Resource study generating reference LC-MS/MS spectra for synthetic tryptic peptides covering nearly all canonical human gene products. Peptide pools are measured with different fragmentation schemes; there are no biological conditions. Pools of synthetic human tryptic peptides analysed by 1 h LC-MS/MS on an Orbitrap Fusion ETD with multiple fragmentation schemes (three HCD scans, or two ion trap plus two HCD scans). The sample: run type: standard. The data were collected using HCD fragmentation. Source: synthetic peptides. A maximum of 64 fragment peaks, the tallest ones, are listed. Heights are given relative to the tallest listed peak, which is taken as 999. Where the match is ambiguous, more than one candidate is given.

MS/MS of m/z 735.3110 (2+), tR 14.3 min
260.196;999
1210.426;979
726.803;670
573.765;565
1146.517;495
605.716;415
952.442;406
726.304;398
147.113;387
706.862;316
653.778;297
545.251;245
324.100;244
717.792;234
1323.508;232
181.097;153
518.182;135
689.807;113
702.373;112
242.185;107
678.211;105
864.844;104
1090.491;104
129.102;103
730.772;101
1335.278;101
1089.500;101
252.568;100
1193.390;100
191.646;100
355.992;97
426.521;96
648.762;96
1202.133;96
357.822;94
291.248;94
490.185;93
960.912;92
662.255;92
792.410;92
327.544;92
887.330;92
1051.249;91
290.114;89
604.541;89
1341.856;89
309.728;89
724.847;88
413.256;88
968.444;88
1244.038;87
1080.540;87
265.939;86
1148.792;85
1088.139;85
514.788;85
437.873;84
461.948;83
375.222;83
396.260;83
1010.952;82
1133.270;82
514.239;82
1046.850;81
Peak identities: y1 +K (147.11) | y2 +I (260.20) | y3 +D (375.22) | y7 (792.41) | y8 +C[+57.0215] (952.44) | y9 +H (1089.50) | y9^2 (545.25) | y10 +G (1146.52) | y10^2 (573.77) | y11^2 +C[+57.0215] (653.78) | b2 +YC[+57.0215] (324.10) | b4 +GH (518.18) | b5 +C[+57.0215] (678.21) | b10 (1210.43) | b10^2 (605.72) | b11 +I (1323.51) | b11^2 (662.26) | y1-H2O (129.10) | y2-H2O (242.19) | b10-NH3 (1193.39) | a4 (490.19) | precursor-H2O^2 (726.30) | precursor-NH3^2 (726.80)
Putative peptide: YC[+57.0215]GHC[+57.0215]NTTTDIK
ID confidence: high, 99%
Competing matches: none
Monoisotopic mass: 1468.6075 Da | Explained intensity: 64% | Bond coverage: 8 of 11 | Order taken from the database: N6-T9